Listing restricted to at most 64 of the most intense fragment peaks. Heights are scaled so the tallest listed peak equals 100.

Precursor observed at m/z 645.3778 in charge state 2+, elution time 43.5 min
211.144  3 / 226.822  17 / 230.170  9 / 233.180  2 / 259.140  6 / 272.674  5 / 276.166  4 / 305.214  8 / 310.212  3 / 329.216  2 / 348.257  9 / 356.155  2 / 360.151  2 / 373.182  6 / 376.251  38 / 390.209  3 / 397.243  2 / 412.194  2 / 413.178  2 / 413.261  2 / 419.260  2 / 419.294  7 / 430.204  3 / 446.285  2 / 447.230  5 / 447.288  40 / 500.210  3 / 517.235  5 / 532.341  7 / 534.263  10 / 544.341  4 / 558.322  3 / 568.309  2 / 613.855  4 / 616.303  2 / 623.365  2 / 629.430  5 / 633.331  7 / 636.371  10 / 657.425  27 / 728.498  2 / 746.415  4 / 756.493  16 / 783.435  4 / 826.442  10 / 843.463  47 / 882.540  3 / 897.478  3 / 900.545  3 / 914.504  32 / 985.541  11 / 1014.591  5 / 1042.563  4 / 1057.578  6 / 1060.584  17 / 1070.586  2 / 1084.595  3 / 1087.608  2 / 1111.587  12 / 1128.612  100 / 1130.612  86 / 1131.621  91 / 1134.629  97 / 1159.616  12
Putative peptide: (+304.21)-AAPLVSGNTR
Estimated confidence: 99%
Close rivals: none close
Formula: C49[13C]7H97N15[15N]2O17
Error: -1.0 ppm
Bonds covered: 8 of 9
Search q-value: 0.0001
Protein: Tetratricopeptide repeat protein (Bd0831, Q6MPL8)
Residues: 37-46
Species: Bdellovibrio bacteriovorus
Order not fixed by the main ion series: T9-R10
Assignments: y2-NH3 = 259.140, y2 = 276.166, tag ion = 305.214, int(PLV) = 310.212, a1 = 348.257, int(SGNT) = 360.151, y3-NH3 = 373.182, b1 = 376.251, y3 = 390.209, int(PLVS) = 397.243, a2 = 419.294, y4-NH3 = 430.204, y4 = 447.230, b2 = 447.288, y5-NH3 = 517.235, y5 = 534.263, b3 = 544.341, int(PLVSGN) = 568.309, y6-NH3 = 616.303, a4 = 629.430, y6 = 633.331, precursor-H2O 2+ = 636.371, b4 = 657.425, a5 = 728.498, y7 = 746.415, b5 = 756.493, y8-NH3 = 826.442, y8 = 843.463, b7-H2O = 882.540, y9-NH3 = 897.478, b7 = 900.545, y9 = 914.504, b8 = 1014.591

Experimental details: Species of origin: Bdellovibrio bacteriovorus HD100. Sample details: strain: HD100 and K-12 MG1655; material: cell pellet; genotype: wild type; medium: Ca/HEPES buffer. The peptides come from proteins digested with trypsin. Spectra were acquired on Orbitrap Fusion Lumos.